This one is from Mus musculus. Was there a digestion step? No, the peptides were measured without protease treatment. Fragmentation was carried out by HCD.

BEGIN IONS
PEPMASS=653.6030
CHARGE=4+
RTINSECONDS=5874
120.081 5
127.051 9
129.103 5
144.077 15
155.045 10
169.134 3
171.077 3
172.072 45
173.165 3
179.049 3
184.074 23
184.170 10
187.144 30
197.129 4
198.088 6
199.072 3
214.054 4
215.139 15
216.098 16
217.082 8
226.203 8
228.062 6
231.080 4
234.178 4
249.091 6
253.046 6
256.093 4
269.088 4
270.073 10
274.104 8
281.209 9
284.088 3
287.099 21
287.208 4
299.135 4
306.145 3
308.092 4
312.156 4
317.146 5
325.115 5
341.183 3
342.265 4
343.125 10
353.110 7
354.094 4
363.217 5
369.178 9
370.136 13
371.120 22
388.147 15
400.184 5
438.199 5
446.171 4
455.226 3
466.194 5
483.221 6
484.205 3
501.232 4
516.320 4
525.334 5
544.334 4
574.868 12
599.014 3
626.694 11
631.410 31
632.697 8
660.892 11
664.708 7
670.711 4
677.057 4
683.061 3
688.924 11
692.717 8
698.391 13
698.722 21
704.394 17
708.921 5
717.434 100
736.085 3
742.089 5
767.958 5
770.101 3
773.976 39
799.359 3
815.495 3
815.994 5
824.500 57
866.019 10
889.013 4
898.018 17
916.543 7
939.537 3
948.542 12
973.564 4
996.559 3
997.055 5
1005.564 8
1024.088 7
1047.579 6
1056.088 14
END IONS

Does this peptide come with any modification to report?
Yes, report oxidation on M9.

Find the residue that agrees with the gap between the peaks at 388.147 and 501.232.
With a residue mass of 113.084, leucine or isoleucine (L/I) matches the gap of 113.085.

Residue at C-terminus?
Leucine or isoleucine, symbol L/I.

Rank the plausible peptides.
NGDTITNTM(ox)TLGDIVYKRVSKRI
Probability: 99%

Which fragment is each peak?
144.077 [a(2)], 155.045 [b(2)-NH3], 172.072 [b(2)], 187.144 [internal TI-CO], 197.129 [internal TI-H2O], 198.088 [internal TN-H2O], 199.072 [internal DT-H2O], 215.139 [internal TI], 216.098 [internal TN], 217.082 [internal DT], 231.080 [internal TM(ox)-H2O], 249.091 [internal TM(ox)], 256.093 [internal GDT-H2O], 269.088 [b(3)-H2O], 270.073 [b(3)-NH3], 274.104 [internal GDT], 287.099 [b(3)], 299.135 [internal TNT-H2O], 317.146 [internal TNT], 370.136 [b(4)-H2O], 371.120 [b(4)-NH3], 388.147 [b(4)], 483.221 [b(5)-H2O], 484.205 [b(5)-NH3], 501.232 [b(5)], 516.320 [y(13)+++], 525.334 [y(8)++], 574.868 [y(9)++], 599.014 [y(15)+++], 631.410 [y(10)++], 632.697 [y(16)+++], 670.711 [y(17)+++], 688.924 [y(11)++], 704.394 [y(18)+++], 708.921 [y(12)-NH3++], 717.434 [y(12)++], 742.089 [y(19)+++], 773.976 [y(13)++], 799.359 [b(8)-H2O], 815.495 [y(14)-H2O++], 815.994 [y(14)-NH3++], 824.500 [y(14)++], 866.019 [y(15)-CH4SO++], 889.013 [y(15)-H2O++], 898.018 [y(15)++], 916.543 [y(16)-CH4SO++], 939.537 [y(16)-H2O++], 948.542 [y(16)++], 973.564 [y(17)-CH4SO++], 996.559 [y(17)-H2O++], 997.055 [y(17)-NH3++], 1005.564 [y(17)++], 1024.088 [y(18)-CH4SO++], 1047.579 [y(18)-NH3++], 1056.088 [y(18)++]

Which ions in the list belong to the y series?
y8, y9, y10, y11, y12, y13, y14, y15, y16, y17, y18 and y19.

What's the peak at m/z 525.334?
The signal at m/z 525.334 corresponds to y(8)++, namely the last 8 residues (YKRVSKRI), charge 2+.